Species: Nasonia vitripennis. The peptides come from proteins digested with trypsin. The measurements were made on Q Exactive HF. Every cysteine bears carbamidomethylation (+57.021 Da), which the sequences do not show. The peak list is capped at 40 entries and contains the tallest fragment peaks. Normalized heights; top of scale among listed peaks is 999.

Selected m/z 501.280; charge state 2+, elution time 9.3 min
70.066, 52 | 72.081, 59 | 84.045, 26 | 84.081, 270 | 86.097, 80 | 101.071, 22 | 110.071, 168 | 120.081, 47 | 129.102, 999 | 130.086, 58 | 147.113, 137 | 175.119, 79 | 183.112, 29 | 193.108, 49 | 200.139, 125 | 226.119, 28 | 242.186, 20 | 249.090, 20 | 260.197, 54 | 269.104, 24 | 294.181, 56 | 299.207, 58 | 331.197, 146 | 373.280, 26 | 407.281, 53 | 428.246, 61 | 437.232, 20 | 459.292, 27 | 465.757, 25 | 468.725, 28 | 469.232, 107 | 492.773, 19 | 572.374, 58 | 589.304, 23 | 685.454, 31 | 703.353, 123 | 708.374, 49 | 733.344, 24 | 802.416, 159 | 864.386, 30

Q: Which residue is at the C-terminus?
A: K (lysine).

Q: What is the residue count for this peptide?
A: Length: 9 residues.

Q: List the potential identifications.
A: AKVNTGHFK, 0.99

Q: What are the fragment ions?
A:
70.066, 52 n/a | 72.081, 59 immonium V | 84.045, 26 n/a | 84.081, 270 immonium K-NH3 | 86.097, 80 n/a | 101.071, 22 n/a | 110.071, 168 immonium H | 120.081, 47 immonium F | 129.102, 999 y1-H2O | 130.086, 58 y1-NH3 | 147.113, 137 y1 | 175.119, 79 n/a | 183.112, 29 b2-NH3 | 193.108, 49 n/a | 200.139, 125 b2 | 226.119, 28 n/a | 242.186, 20 n/a | 249.090, 20 n/a | 260.197, 54 n/a | 269.104, 24 n/a | 294.181, 56 y2 | 299.207, 58 b3 | 331.197, 146 n/a | 373.280, 26 n/a | 407.281, 53 n/a | 428.246, 61 n/a | 437.232, 20 n/a | 459.292, 27 n/a | 465.757, 25 y8++ | 468.725, 28 n/a | 469.232, 107 n/a | 492.773, 19 precursor-NH3++ | 572.374, 58 n/a | 589.304, 23 y5 | 685.454, 31 n/a | 703.353, 123 y6 | 708.374, 49 b7 | 733.344, 24 n/a | 802.416, 159 y7 | 864.386, 30 n/a
Probable co-eluting peptide: ADKIIKPSK [z=2] - y3 331.197, b4 428.246, y4 459.292, y5 572.374, y6 685.454